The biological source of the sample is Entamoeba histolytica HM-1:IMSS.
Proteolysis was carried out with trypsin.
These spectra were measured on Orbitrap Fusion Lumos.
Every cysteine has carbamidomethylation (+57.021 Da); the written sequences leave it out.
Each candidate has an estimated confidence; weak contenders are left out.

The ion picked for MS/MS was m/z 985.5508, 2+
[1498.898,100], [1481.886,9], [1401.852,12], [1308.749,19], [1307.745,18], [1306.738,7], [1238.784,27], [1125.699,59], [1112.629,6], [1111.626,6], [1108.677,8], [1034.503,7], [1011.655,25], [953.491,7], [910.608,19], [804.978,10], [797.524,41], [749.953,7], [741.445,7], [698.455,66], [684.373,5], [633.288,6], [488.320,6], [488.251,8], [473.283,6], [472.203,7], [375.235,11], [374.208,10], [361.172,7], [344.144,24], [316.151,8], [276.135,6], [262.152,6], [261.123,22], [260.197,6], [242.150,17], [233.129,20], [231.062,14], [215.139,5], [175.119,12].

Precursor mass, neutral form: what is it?
Applying (m/z − 1.00728) × 2 yields 1969.087 Da.

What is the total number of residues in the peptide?
Peptide length = 17 residues.

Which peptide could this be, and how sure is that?
DDIQPYLNTIVPIIISR
Estimated probability: 99%
Could also be: none

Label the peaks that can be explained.
y1 (175.119), y2 (262.152), y3 (375.235), y4 (488.320), y6 (698.455), y7 (797.524), y8 (910.608), y9 (1011.655), y10 (1125.699), y11 (1238.784), y12 (1401.852), y13 (1498.898), y13 2+ (749.953), b2 (231.062), b3 (344.144), b4 (472.203), y10-NH3 (1108.677), y13-NH3 2+ (741.445), y14-H2O 2+ (804.978), a3 (316.151), internal TI (215.139), internal PY-CO (233.129), internal IQ (242.150), internal PY (261.123), internal PYL (374.208), internal PYLN (488.251)

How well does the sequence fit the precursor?
The error is -0.7 ppm relative to the theoretical m/z of 985.5515.

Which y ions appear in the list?
y1, y2, y3, y4, y6, y7, y8, y9, y10, y11, y12 and y13.